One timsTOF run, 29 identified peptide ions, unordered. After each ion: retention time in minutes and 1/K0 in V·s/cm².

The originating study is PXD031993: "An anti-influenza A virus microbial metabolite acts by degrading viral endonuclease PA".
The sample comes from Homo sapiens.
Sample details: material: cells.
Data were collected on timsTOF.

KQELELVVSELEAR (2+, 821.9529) RT 62.8 min; 1/K0 = 1.081
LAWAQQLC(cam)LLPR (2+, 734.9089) RT 76.2 min; 1/K0 = 1.020
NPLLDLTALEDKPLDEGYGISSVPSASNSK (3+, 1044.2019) RT 78.8 min; 1/K0 = 1.094
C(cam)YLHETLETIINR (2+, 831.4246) RT 54.0 min; 1/K0 = 1.102
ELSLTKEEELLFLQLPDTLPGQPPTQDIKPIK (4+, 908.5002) RT 83.9 min; 1/K0 = 1.061
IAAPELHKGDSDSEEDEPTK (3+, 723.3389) RT 16.0 min; 1/K0 = 0.937
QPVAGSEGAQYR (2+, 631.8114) RT 11.5 min; 1/K0 = 0.922
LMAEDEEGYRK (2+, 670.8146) RT 12.4 min; 1/K0 = 0.967
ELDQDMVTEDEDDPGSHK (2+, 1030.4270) RT 25.4 min; 1/K0 = 1.174
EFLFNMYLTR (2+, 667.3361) RT 79.2 min; 1/K0 = 0.967
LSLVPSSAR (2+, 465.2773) RT 33.9 min; 1/K0 = 0.830
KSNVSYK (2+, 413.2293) RT 6.4 min; 1/K0 = 0.781
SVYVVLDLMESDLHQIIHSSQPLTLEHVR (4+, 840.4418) RT 89.4 min; 1/K0 = 1.074
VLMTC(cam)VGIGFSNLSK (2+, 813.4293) RT 67.6 min; 1/K0 = 1.087
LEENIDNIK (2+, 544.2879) RT 25.8 min; 1/K0 = 0.875
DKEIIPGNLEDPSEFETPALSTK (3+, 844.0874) RT 64.4 min; 1/K0 = 0.963
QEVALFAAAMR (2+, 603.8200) RT 59.3 min; 1/K0 = 0.925
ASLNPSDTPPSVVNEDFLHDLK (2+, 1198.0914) RT 66.2 min; 1/K0 = 1.292
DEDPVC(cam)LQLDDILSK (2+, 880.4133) RT 78.4 min; 1/K0 = 1.101
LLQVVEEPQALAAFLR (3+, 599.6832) RT 85.7 min; 1/K0 = 0.896
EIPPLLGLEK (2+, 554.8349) RT 64.5 min; 1/K0 = 0.872
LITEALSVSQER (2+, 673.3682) RT 41.7 min; 1/K0 = 0.982
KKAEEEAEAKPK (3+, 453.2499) RT 3.1 min; 1/K0 = 0.765
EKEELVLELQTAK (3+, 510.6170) RT 43.4 min; 1/K0 = 0.812
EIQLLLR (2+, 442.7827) RT 50.2 min; 1/K0 = 0.801
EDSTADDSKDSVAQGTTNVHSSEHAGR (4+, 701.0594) RT 8.0 min; 1/K0 = 0.944
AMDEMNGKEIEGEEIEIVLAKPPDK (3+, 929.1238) RT 62.0 min; 1/K0 = 1.143
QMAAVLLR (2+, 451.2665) RT 40.2 min; 1/K0 = 0.833
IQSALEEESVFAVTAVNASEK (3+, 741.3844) RT 69.9 min; 1/K0 = 1.027